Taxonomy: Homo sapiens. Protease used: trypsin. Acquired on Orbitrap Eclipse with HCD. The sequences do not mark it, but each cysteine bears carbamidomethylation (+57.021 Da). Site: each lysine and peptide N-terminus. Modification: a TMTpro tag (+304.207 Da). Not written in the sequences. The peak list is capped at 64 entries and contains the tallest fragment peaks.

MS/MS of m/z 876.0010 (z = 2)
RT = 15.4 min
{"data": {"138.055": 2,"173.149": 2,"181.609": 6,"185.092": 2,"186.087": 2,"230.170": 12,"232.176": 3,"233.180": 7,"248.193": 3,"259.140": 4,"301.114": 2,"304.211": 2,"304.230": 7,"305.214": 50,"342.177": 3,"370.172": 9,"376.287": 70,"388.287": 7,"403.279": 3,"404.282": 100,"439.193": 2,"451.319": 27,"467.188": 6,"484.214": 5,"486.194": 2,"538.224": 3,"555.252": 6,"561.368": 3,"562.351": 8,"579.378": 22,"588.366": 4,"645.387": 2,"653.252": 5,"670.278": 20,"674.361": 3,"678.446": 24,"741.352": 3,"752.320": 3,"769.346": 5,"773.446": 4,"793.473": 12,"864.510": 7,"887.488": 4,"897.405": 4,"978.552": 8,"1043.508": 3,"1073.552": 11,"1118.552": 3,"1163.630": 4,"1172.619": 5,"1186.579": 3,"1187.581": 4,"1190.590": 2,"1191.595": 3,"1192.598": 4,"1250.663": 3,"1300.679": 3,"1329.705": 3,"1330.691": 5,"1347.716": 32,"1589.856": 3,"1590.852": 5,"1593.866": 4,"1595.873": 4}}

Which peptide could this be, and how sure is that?
VPSGQNADVQK (confident)

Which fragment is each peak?
404.28 → b1+
376.29 → a1+
305.21 → intact tag
1347.72 → y10+
451.32 → y1+
678.45 → y3+
579.38 → y2+
793.47 → y4+
1073.55 → b8+
370.17 → int(PSGQ)
562.35 → y2-NH3+
978.55 → y6+
864.51 → y5+
555.25 → int(PSGQNA)
484.21 → int(PSGQN)
1330.69 → y10-NH3+
1172.62 → b9+
1163.63 → y8+
887.49 → b6+
588.37 → b3+
773.45 → b5+
561.37 → y2-H2O+
1250.66 → y9+
1329.71 → y10-H2O+
1300.68 → b10+
674.36 → y10++
185.09 → int(PS)
186.09 → int(GQ)
301.11 → int(NAD)
645.39 → b4+

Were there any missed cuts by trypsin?
No missed cleavages.